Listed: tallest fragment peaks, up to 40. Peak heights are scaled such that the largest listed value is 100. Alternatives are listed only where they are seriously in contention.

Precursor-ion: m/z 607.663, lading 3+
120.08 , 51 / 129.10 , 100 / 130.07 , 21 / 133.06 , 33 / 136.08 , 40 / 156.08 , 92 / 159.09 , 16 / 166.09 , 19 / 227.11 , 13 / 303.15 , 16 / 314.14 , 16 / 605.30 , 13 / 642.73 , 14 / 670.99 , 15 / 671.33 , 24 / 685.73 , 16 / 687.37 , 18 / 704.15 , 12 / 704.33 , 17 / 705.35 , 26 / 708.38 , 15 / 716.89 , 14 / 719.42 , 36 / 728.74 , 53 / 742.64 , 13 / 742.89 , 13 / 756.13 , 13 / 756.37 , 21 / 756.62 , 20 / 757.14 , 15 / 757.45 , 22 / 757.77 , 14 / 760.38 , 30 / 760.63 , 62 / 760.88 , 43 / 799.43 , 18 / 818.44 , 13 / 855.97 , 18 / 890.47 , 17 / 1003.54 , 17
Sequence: KDAYQVILDGVKGGTKE
Probability correct: 60%
Neutral mass: 1819.967 Da
Matched peaks:
136.08  immonium Y
705.35  b6
818.44  b7
890.47  y9
1003.54  y10

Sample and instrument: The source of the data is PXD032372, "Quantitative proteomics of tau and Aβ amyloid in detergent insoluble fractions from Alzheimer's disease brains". The analysed material came from Homo sapiens. The digest was prepared with Lys-N. Spectra from Orbitrap Eclipse, fragmentation method HCD.